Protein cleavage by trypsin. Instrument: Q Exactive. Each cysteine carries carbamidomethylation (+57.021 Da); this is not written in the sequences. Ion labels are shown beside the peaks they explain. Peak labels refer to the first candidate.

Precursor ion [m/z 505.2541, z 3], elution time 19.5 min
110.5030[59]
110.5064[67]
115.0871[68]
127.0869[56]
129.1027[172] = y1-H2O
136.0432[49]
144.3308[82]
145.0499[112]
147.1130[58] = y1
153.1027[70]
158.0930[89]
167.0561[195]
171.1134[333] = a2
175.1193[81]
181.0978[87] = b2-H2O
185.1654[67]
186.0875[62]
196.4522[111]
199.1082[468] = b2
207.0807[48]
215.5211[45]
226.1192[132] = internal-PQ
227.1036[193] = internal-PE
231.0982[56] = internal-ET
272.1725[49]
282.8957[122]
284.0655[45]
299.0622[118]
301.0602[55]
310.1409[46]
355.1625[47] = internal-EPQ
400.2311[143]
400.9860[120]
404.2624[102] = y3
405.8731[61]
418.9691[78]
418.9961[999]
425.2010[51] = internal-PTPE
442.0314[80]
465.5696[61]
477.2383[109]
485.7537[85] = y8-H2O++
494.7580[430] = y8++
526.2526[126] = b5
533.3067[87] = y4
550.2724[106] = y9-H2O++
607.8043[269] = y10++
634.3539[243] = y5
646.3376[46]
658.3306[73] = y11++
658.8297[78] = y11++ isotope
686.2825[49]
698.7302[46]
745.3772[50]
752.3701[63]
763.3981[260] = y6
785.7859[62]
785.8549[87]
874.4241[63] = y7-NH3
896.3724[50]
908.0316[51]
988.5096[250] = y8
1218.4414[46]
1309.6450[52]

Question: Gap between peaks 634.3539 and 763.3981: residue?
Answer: The step is 129.0442; glutamate (E) has residue mass 129.0426 and matches it.

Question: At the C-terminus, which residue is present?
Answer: Lysine, written K.

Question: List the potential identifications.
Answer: TPTPEPQETETRK
Est. probability: 0.99

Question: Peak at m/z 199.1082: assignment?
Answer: m/z 199.1082 is identified as b2, representing the first 2 residues (TP), charge 1+.

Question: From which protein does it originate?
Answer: Nuclear receptor-binding protein 2 (NRBP2, A0A671XZI4), residues 407 to 419.

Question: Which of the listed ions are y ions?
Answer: y1, y3, y4, y5, y6, y8, y10 and y11.

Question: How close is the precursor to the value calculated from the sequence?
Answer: We calculate m/z 505.2546, so the error is -1.0 ppm.